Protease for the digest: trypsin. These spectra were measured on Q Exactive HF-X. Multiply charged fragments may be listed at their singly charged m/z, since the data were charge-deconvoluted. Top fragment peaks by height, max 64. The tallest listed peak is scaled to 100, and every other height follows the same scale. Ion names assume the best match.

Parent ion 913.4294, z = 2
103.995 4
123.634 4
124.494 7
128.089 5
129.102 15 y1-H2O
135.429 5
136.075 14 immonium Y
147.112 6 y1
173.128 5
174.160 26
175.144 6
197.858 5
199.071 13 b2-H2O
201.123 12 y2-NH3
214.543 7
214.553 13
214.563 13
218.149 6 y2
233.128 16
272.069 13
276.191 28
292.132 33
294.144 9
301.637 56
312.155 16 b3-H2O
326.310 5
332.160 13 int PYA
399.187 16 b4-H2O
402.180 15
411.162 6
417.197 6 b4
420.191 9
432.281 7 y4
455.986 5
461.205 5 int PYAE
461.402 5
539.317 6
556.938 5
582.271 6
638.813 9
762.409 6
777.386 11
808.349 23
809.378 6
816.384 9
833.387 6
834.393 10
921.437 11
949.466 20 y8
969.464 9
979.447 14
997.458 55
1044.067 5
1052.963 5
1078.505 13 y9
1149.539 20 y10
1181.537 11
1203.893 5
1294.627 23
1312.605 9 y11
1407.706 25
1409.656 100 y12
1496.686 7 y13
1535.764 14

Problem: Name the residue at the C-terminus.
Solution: Lysine, symbol K.

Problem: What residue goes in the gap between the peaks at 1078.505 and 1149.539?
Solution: Subtraction gives 71.034, which matches the residue mass of alanine (A) (71.037).

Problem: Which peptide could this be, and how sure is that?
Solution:
#1 ESLSPYAEEMQETLAK, secure

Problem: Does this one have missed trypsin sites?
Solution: None.

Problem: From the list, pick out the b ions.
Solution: b4.

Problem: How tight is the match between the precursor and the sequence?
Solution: The error is -0.5 ppm relative to the theoretical m/z of 913.4298.